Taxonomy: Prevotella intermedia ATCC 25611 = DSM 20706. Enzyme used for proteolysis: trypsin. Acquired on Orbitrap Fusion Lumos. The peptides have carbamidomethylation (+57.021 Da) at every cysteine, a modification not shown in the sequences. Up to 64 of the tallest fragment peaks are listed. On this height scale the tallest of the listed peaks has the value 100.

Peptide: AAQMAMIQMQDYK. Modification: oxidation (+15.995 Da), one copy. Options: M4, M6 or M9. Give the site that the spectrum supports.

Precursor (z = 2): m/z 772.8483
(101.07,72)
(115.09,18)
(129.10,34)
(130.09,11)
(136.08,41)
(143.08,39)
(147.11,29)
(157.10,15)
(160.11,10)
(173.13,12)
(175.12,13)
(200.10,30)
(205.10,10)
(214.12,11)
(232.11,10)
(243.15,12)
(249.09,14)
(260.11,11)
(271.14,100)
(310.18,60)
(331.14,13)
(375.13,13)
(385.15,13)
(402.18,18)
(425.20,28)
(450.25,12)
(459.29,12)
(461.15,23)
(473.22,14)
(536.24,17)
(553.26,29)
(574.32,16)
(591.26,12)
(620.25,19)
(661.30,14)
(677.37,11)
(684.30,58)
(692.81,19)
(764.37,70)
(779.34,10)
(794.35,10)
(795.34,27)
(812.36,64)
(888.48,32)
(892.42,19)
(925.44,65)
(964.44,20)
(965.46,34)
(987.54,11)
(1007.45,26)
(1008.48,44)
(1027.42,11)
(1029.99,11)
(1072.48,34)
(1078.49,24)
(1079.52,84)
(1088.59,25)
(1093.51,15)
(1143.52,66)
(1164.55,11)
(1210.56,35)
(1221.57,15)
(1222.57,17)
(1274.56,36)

A fit to b4 at 402.18, y8 at 1072.48 and y9 at 1143.52 is obtained with M6 and not with M4. The observation of y5 at 684.30, y6 at 812.36 and y7 at 925.44 is consistent with M6 and inconsistent with M9. Site: M6. Peptide: AAQMAM(+15.99)IQMQDYK.

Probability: 0.99
Peak annotations: immonium Q 101.07, a2 115.09, y1-H2O 129.10, y1-NH3 130.09, immonium Y 136.08, b2 143.08, y1 147.11, internal AQ 200.10, internal QM-CO 232.11, a3 243.15, internal QM 260.11, b3 271.14, y2 310.18, internal AQM 331.14, internal MQD 375.13, b4-NH3 385.15, b4 402.18, y3 425.20, b5 473.22, y4-NH3 536.24, y4 553.26, b6 620.25, y5 684.30, y11-H2O²⁺ 692.81, y6-H2O 794.35, y6-NH3 795.34, y6 812.36, y7 925.44, y8-CH4SO 1008.48, y8 1072.48, y9-CH4SO 1079.52, y9 1143.52, y10-CH4SO 1210.56, y10 1274.56
Looks chimeric with: VNDQTVNSIDALQK, charge 2, m/z 772.90; its peaks: b2 214.12, y4 459.29, y5 574.32, y8 888.48, y9 987.54, y10 1088.59